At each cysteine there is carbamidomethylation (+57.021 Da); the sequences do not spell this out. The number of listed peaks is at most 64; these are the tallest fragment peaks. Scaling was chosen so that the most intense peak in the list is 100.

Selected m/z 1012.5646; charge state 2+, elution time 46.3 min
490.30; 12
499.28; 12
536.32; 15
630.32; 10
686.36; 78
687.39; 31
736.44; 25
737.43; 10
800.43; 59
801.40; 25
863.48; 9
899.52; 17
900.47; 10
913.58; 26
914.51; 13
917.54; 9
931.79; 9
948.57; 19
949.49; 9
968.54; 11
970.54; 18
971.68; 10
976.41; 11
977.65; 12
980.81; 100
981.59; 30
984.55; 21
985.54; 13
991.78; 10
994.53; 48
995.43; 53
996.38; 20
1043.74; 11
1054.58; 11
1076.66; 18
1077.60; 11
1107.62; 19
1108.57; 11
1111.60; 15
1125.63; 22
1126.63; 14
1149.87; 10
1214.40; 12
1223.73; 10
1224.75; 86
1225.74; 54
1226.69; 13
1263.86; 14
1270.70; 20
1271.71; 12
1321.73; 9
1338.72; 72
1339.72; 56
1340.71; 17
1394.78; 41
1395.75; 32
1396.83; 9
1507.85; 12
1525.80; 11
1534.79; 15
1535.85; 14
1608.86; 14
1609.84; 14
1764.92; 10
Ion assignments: {"499.28": "y(5)", "686.36": "y(7)-NH3", "687.39": "y(7)-NH3 isotope", "736.44": "b(7)-H2O", "737.43": "b(7)-H2O isotope", "800.43": "y(8)", "801.40": "y(8) isotope", "899.52": "y(9) or b(8)-H2O", "917.54": "b(8)", "970.54": "y(10)", "971.68": "y(10) isotope", "1054.58": "b(9)", "1107.62": "y(11)", "1108.57": "y(11) isotope", "1125.63": "b(10)", "1126.63": "b(10) isotope", "1224.75": "b(11)", "1225.74": "b(11) isotope", "1270.70": "y(12)", "1271.71": "y(12) isotope", "1321.73": "b(12)", "1507.85": "b(14)-H2O", "1525.80": "b(14)"}
Call: VLTEVIVYHAVPGM[+15.9949]PLAAK, 0.75; or VLTEVIVYHAVP[+15.9949]GMPLAAK, 0.10
Localization is not certain.
From protein: FAS1 domain-containing protein (CHLRE_06g278170v5, A0A2K3DP33)
Location: 119-137
Taxon: Chlamydomonas reinhardtii

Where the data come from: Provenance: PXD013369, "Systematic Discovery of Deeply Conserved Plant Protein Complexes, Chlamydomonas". Origin (species): Chlamydomonas reinhardtii. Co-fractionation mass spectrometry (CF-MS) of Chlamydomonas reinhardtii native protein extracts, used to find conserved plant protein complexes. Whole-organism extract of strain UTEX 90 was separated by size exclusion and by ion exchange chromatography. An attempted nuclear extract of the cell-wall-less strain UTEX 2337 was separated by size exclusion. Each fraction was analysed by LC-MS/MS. Enzyme used for proteolysis: trypsin. Fragmentation mode: CID. MS2 resolution: low (0.5 m/z tolerance).